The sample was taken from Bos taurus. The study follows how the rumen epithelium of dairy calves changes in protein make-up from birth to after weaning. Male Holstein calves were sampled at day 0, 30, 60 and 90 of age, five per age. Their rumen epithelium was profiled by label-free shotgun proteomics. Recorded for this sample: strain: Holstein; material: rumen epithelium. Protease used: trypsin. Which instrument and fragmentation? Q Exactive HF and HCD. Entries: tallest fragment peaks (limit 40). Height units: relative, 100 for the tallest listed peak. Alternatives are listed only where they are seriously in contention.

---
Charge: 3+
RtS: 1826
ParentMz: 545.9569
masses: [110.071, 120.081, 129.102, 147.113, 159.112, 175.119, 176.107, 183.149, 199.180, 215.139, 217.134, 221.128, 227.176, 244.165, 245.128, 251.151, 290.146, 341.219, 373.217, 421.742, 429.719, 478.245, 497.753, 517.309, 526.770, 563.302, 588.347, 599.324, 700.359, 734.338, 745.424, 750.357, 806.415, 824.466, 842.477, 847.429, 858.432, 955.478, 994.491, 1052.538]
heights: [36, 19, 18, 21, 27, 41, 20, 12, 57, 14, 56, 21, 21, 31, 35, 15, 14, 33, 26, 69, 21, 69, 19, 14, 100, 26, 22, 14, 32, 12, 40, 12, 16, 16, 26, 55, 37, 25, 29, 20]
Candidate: LLELDPPPKDVEDR
Match confidence: 0.90
Theoretical neutral mass: 1634.8516 Da
Error: -1.6 ppm
Bond coverage: 6 of 13
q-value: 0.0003
Protein's organism: Bos taurus
Stretches of unproven order: E3-D5, P8-E12
Fragment annotation: [(526.77, "y(9)^2"), (478.25, "y(8)^2"), (199.18, "a(2)"), (175.12, "y(1)"), (858.43, "y(7)"), (955.48, "y(8)"), (429.72, "y(7)^2"), (227.18, "b(2)"), (1052.54, "y(9)"), (290.15, "y(2)")]